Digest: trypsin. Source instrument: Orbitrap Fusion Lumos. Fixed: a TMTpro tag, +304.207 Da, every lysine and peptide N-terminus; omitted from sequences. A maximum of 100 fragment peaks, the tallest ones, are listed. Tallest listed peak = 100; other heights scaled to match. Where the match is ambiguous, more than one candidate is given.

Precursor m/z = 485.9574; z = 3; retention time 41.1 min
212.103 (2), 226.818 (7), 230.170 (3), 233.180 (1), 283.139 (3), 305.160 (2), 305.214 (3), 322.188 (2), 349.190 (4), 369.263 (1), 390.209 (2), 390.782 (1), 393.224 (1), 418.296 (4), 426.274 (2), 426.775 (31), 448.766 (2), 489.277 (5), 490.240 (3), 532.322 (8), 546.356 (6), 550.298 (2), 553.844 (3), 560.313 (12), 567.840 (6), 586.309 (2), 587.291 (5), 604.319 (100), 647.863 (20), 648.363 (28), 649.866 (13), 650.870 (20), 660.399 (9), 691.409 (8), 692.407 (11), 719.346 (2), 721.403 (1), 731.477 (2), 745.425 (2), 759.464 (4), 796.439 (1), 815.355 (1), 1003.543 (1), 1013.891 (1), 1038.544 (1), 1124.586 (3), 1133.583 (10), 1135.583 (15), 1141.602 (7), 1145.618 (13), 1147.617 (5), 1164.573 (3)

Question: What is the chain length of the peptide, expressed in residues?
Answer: A total of 7 residues.

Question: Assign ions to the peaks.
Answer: 322.188 y2 +FR; 393.224 y3 +A; 604.319 y5 +PN; 719.346 y6 +D; 369.263 b1 2+ +K; 426.775 b2 2+ +D; 532.322 b4 2+ +PN; 567.840 b5 2+ +A; 305.160 y2-NH3; 490.240 y4-NH3; 587.291 y5-NH3; 283.139 internal PNA; 305.214 whole tag

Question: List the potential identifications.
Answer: KDPNAFR
Estimated confidence: 95%

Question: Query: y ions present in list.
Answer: y2, y3, y5 and y6.

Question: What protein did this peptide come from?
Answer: FHA domain-containing protein (Bd0473, Q6MQJ3), residues 237 to 243.